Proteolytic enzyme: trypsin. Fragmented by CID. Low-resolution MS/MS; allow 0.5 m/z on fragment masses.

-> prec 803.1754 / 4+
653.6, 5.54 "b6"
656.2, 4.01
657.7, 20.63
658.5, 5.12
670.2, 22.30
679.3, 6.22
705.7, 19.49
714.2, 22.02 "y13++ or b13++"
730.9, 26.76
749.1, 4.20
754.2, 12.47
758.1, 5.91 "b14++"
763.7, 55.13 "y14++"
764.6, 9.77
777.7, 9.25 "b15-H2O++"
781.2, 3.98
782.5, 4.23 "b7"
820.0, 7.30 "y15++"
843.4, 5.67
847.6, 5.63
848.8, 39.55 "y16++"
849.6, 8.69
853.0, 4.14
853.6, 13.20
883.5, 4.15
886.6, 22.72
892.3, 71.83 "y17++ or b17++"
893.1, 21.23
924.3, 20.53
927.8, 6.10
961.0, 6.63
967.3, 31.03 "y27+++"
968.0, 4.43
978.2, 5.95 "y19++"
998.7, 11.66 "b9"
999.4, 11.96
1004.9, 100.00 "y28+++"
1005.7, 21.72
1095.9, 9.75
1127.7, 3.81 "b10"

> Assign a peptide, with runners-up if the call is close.
VVIELVESEEKTASGIVLPDSAKEKPQEGK, 0.99

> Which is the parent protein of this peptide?
Co-chaperonin GroES (groES, P28599), residues 9 to 38.

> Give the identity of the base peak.
The ion y28+++ accounts for m/z 1004.9: the last 28 residues (IELVESEEKTASGIVLPDSAKEKPQEGK), charge 3+.

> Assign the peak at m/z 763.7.
m/z 763.7 is assigned as y14++, that is, the last 14 residues (VLPDSAKEKPQEGK), charge 2+.

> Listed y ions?
y14, y15, y16, y19, y27 and y28.